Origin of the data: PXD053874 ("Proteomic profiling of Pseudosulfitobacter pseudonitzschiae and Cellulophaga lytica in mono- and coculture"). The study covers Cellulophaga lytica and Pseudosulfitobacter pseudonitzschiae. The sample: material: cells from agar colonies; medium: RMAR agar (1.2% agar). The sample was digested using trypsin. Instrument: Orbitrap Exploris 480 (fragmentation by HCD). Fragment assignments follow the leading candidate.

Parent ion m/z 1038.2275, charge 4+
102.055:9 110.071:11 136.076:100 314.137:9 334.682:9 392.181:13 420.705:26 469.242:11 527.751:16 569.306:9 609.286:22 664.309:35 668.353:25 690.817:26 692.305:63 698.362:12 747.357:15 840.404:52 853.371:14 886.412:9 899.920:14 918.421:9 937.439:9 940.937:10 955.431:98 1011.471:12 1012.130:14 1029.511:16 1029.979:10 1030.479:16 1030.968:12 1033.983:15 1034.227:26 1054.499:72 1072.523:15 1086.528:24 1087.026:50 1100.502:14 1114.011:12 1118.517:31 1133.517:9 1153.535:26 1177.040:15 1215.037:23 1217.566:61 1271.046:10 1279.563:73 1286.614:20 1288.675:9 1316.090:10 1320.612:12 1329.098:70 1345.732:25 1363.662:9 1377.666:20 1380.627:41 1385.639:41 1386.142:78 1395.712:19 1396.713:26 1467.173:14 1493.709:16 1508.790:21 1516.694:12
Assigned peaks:
668.35: y5
334.68: y5²⁺
840.40: y7
420.71: y7²⁺
955.43: y8
1054.50: y9
527.75: y9²⁺
1217.57: y10
609.29: y10²⁺
1380.63: y11
690.82: y11²⁺
1493.71: y12
747.36: y12²⁺
1133.52: y19²⁺
1177.04: y20²⁺
1516.69: y26²⁺
1011.47: y26³⁺
1153.54: y30³⁺
392.18: b3
692.31: b5
1118.52: b9
1286.61: b11
1114.01: b19²⁺
1215.04: b21²⁺
1279.56: b22²⁺
853.37: b22³⁺
1329.10: b23²⁺
1385.64: b24²⁺
1467.17: b25²⁺
1100.50: b9-H2O
1271.05: b22-NH3²⁺
664.31: a5
314.14: internal PES
102.06: E immonium
110.07: H immonium
136.08: Y immonium
1386.14: b24²⁺ iso1
First choice: LYDYHPESIPAPYNHSNIDSDEVLYYVDGDFMSRK
Est. probability: 90%
Formula: C187H265N45O61S
Share of listed intensity explained: 73%
Cleavages seen: 16 of 34
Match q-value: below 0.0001
Protein: Homogentisate 12-dioxygenase (Celly_0865, F0RD10)
Organism: Cellulophaga lytica
Observed mass: 4148.881 Da